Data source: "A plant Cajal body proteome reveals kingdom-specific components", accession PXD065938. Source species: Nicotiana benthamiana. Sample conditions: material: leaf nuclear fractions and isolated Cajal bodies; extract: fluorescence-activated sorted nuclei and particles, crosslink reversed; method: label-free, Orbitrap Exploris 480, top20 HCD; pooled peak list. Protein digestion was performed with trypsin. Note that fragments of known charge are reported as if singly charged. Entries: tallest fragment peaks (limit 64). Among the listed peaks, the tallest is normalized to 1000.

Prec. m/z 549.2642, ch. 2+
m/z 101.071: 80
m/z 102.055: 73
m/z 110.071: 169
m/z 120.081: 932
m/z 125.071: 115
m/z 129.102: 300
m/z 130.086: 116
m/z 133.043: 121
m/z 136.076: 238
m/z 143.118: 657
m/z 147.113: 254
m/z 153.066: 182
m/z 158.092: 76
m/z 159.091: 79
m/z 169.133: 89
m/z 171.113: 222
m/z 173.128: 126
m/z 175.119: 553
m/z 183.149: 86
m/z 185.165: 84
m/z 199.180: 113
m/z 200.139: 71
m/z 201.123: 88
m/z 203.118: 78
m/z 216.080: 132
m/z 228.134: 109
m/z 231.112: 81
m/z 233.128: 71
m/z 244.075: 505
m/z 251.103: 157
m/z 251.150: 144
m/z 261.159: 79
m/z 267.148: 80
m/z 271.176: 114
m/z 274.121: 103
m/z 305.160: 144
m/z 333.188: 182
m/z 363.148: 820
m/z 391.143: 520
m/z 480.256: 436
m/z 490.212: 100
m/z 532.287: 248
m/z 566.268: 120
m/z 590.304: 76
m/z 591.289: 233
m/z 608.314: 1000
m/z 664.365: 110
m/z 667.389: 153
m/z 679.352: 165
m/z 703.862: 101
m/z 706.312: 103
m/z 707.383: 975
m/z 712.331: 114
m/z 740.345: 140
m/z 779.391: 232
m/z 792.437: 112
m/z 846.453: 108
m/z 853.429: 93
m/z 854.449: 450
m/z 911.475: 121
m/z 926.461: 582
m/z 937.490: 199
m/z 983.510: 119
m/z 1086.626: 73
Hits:
  [Delta:H(2)C(2)]-C[Carbamidomethyl]GFVQFGTR (90%)
Modifications: an acetaldehyde adduct on the N-terminus and carbamidomethylation on C1
Monoisotopic mass: 1096.5124 Da
Matched intensity: 52%
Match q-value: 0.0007
Precursor neutral mass: 1096.514 Da
Fragment assignments: {"175.119": "y1 +R", "333.188": "y3 +GT", "480.256": "y4 +F", "608.314": "y5 +Q", "707.383": "y6 +V", "854.449": "y7 +F", "911.475": "y8 +G", "244.075": "b2 +[Delta:H(2)C(2)]-C[Carbamidomethyl]G", "391.143": "b3 +F", "490.212": "b4 +V", "158.092": "y1-NH3", "590.304": "y5-H2O", "591.289": "y5-NH3", "216.080": "a2", "363.148": "a3", "200.139": "int VQ-CO", "228.134": "int VQ", "101.071": "imm. Q", "120.081": "imm. F", "133.043": "imm. C(cam)"}